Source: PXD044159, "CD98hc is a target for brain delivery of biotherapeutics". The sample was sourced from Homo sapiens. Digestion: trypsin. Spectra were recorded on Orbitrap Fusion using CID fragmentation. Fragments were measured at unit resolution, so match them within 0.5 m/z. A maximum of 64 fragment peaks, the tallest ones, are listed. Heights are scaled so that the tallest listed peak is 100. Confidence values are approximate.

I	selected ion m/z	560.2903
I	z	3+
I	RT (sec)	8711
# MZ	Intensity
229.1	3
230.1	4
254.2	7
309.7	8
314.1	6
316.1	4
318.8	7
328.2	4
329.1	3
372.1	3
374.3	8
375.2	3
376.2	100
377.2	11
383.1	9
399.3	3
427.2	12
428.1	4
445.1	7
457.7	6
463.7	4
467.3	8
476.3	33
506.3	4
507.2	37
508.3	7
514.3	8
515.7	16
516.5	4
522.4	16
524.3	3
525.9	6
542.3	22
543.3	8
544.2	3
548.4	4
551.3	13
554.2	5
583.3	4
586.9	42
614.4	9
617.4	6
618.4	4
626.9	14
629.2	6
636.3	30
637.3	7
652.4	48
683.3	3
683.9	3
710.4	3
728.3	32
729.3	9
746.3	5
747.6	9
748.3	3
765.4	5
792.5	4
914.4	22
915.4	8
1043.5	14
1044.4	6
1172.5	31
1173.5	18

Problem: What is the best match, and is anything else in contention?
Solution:
- LAEISDVWEEMK(+229.16): 99%

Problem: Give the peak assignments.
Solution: 254.2 (y2++), 314.1 (b3), 318.8 (y3++), 376.2 (y1), 377.2 (y1 isotope), 383.1 (y4++), 427.2 (b4), 428.1 (b4 isotope), 457.7 (b8++), 476.3 (y5++), 507.2 (y2), 508.3 (y2 isotope), 514.3 (b5), 522.4 (b9++), 525.9 (y6++), 583.3 (y7++), 586.9 (b10++), 626.9 (y8++), 629.2 (b6), 636.3 (y3), 637.3 (y3 isotope), 652.4 (b11++), 683.3 (y9++), 728.3 (b7), 729.3 (b7 isotope), 747.6 (y10++), 765.4 (y4), 914.4 (b8), 915.4 (b8 isotope), 1043.5 (b9), 1044.4 (b9 isotope), 1172.5 (b10), 1173.5 (b10 isotope)

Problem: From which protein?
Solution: Spectrin beta chain, non-erythrocytic 1 (SPTBN1, Q01082), residues 1037 to 1048.

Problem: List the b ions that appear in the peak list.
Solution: b3, b4, b5, b6, b7, b8, b9, b10 and b11.

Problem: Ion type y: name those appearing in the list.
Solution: y1, y2, y3, y4, y5, y6, y7, y8, y9 and y10.